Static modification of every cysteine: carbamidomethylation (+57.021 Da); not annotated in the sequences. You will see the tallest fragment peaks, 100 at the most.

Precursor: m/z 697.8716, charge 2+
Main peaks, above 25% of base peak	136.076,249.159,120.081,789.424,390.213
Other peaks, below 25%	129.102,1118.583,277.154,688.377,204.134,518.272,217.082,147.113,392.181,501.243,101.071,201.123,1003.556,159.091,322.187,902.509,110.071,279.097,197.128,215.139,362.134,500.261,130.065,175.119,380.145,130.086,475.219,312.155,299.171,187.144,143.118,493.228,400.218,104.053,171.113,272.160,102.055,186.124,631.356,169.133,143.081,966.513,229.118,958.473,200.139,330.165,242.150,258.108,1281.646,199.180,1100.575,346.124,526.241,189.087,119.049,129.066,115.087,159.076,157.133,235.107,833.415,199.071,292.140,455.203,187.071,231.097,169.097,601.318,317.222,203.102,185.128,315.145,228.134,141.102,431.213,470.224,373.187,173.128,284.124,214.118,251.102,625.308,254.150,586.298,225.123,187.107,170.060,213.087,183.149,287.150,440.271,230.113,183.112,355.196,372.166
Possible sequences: {"LYDTLTGIQWGK": "99%"}
Precursor mass error: +3.2 ppm
Intensity explained: 75%
Cleavages seen: 11 of 11
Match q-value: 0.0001
Stretches of unproven order: none
Marked peaks: 136.08: immonium Y, 249.16: a2, 789.42: y7, 390.21: y3, 129.10: y1-H2O, 1118.58: y10, 277.15: b2, 688.38: y6, 204.13: y2, 518.27: y4, 217.08: int(DT), 147.11: y1, 392.18: b3, 501.24: y4-NH3, 101.07: immonium Q, 1003.56: y9, 159.09: immonium W, 902.51: y8, 279.10: int(YD), 197.13: int(TL-H2O), 215.14: int(TL), 362.13: int(YDT-H2O), 500.26: y4-H2O, 380.15: int(YDT), 130.09: y1-NH3, 475.22: b4-H2O, 312.16: int(DTL-H2O), 299.17: int(GIQ), 187.14: int(TL-CO), 143.12: int(GI-CO), 493.23: b4, 400.22: int(TGIQ), 171.11: int(GI), 272.16: int(LTG), 186.12: y2-H2O, 631.36: y5, 330.17: int(DTL), 242.15: int(IQ), 1281.65: y11, 1100.58: y10-H2O, 189.09: int(DT-CO), 159.08: int(TG), 199.07: int(DT-H2O), 315.15: int(QW), 431.21: int(DTLT), 373.19: y3-NH3, 251.10: int(YD-CO), 254.15: int(LTG-H2O), 187.11: y2-NH3, 287.15: int(QW-CO), 372.17: int(QWG)

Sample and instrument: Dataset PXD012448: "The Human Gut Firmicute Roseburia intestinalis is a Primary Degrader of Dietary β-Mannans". Sample organism: Roseburia intestinalis L1-82. The study asks how the gut Firmicute Roseburia intestinalis degrades dietary β-mannans. Cultures grown on YCFA with glucose or acetylated galactoglucomannan (AcGGM) as sole carbon source were compared by label-free proteomics of gel-fractionated proteins. Conditions of this sample: strain: L1-82; genome: PRJNA30005; medium: YCFA with 0.5% glucose; time: mid-exponential phase. Cleavage enzyme: trypsin. Mass spectrometer: Q Exactive. Fragmentation method: HCD.